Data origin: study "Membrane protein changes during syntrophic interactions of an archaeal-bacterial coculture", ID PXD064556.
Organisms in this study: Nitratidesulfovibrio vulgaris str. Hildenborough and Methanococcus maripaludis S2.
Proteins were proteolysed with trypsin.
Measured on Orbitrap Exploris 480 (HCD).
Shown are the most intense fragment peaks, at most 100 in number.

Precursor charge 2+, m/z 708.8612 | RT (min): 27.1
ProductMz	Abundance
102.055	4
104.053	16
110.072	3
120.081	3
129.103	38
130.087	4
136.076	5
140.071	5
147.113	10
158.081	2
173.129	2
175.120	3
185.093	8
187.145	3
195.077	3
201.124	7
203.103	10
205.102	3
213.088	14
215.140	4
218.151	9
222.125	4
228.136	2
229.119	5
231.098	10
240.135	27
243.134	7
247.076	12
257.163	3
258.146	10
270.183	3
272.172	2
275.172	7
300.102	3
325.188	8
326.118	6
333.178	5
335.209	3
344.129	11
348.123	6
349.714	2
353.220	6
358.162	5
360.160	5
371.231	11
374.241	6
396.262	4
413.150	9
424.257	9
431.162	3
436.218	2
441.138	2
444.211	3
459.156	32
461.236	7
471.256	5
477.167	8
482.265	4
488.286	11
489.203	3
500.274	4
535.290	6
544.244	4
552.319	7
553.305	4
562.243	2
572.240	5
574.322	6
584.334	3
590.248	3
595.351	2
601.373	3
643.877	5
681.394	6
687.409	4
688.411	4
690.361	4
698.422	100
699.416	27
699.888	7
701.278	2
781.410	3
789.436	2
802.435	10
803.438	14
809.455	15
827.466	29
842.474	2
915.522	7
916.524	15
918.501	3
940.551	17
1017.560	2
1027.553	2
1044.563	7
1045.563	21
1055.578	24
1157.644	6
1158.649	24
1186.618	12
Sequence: ETMDLEPLNVQK
Match probability: 0.99
Modified residues: none
Molecular formula: C60H101N15O22S
Precursor error: +7.9 ppm
Matched intensity: 59%
Bonds covered: 10 of 11
Protein match: H(2)/formate:CoB-CoM heterodisulfide,ferredoxin reductase subunit C1 (hdrC1, Q6LY39)
Taxon: Methanococcus maripaludis
Order not shown by the fragments: E1-T2
Assignments:
698.422 y6
129.103 y1-H2O
459.156 b4-H2O
827.466 y7
1055.578 y9
940.551 y8
104.053 imm M
809.455 y7-H2O
213.088 b2-H2O
1186.618 y10
247.076 internal-MD
488.286 y4
344.129 b3-H2O
231.098 b2
258.146 y2-NH3
147.113 y1
203.103 a2
424.257 internal-PLNV
325.188 internal-PLN
477.167 b4
552.319 internal-PLNVQ
243.134 internal-LE
275.172 y2
201.124 internal-DL-CO
374.241 y3
681.394 y6-NH3
348.123 internal-TMD
572.240 b5-H2O
358.162 internal-DLE
229.119 internal-DL
471.256 y4-NH3
360.160 internal-MDL
130.087 y1-NH3
102.055 a1
215.140 internal-LE-CO
601.373 y5
257.163 y2-H2O
590.248 b5
489.203 internal-MDLE
228.136 internal-LN
701.278 b6-H2O
349.714 y6(2+)
Apparently also in the isolation window: EKLEIDIIQDAK, charge 2, m/z 707.90; its peaks: y2 218.151, y3 333.178, b3 371.231, y4 461.236, b4 500.274, y5 574.322, y6 687.409, y7 802.435, y8 915.522, y9 1044.563, y10 1157.644